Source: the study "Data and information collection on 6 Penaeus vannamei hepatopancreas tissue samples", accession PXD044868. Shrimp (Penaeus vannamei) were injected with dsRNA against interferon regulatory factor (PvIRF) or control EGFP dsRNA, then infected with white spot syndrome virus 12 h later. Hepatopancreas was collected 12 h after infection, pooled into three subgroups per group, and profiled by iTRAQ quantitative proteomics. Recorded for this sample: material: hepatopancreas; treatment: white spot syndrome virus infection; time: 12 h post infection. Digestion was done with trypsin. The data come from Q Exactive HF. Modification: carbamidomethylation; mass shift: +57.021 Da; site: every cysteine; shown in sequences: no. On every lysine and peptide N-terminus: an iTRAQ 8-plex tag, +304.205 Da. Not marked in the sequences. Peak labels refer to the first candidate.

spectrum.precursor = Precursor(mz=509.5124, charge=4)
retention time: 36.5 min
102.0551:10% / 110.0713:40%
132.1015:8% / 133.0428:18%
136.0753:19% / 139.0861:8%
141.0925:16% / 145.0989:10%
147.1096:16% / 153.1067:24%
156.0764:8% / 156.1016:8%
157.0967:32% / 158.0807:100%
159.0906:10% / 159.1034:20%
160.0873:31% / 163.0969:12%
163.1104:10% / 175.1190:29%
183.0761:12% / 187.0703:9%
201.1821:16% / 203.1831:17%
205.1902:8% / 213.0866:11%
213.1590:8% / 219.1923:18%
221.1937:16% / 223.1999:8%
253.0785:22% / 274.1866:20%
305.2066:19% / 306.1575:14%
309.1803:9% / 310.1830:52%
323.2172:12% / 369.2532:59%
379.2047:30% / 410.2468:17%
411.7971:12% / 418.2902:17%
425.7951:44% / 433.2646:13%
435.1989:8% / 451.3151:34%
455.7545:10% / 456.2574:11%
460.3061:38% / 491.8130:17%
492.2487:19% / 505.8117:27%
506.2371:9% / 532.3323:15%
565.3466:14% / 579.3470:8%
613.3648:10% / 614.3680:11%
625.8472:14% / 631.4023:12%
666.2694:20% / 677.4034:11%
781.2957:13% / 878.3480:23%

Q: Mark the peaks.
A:
175.1190 → y1 +R
306.1575 → y2 +M
435.1989 → y3 +E
506.2371 → y4 +A
666.2694 → y5 +C
781.2957 → y6 +D
878.3480 → y7 +P
369.2532 → b1++ +K
425.7951 → b2++ +L
505.8117 → b3++ +C
579.3470 → b4++ +F
102.0551 → Imm-E
133.0428 → Imm-C(cam)

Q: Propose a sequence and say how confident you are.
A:
1) KLCFPDCAEMR, probability 99%

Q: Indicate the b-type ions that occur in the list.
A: b1, b2, b3 and b4.

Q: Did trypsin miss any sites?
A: 1 missed, following K1.

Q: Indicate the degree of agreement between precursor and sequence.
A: theoretical_mz=509.5150; error=-5.2 ppm.